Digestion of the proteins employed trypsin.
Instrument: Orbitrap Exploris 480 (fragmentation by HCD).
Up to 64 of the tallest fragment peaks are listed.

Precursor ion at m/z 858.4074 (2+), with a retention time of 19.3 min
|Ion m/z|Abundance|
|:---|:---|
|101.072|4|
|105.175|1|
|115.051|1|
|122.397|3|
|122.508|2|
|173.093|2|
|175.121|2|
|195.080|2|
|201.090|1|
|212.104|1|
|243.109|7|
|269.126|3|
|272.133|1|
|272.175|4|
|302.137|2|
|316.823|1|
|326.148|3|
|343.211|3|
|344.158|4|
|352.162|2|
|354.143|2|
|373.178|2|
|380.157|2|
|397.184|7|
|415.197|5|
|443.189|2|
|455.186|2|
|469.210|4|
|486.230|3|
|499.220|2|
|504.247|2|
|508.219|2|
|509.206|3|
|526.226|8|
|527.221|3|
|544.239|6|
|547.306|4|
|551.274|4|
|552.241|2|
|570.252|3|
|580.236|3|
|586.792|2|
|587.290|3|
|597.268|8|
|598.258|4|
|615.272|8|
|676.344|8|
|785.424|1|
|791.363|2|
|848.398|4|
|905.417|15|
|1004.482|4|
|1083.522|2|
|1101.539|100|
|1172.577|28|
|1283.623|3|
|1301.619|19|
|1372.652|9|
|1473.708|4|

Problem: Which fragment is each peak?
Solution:
y1: 175.121
y2: 272.175
y3: 343.211
y5: 547.306
y6: 676.344
y7: 791.363
y8: 848.398
y9: 905.417
y10: 1004.482
y11: 1101.539
y11^2: 551.274
y12: 1172.577
y12^2: 586.792
y13: 1301.619
y14: 1372.652
y15: 1473.708
b2: 115.051
b3: 243.109
b4: 344.158
b5: 415.197
b6: 544.239
b7: 615.272
y11-H2O: 1083.522
y13-H2O: 1283.623
b4-H2O: 326.148
b5-H2O: 397.184
b6-H2O: 526.226
b6-NH3: 527.221
b7-H2O: 597.268
b7-NH3: 598.258
TA internal: 173.093
AE internal: 201.090
TAE internal: 302.137
immonium Q: 101.072
y12^2 isotope: 587.290

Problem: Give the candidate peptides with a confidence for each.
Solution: GGQTAEAPVGGDEGFAPR (high, 99%)

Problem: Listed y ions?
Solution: y1, y2, y3, y5, y6, y7, y8, y9, y10, y11, y12, y13, y14 and y15.

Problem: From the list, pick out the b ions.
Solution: b2, b3, b4, b5, b6 and b7.

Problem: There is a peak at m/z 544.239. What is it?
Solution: At m/z 544.239 the ion is b6, which denotes the first 6 residues (GGQTAE), charge 1+.

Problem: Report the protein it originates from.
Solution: Single-stranded DNA-binding protein (C3Y92_14690, A0A4P6HNZ7, Solidesulfovibrio carbinolicus), residues 116 to 133.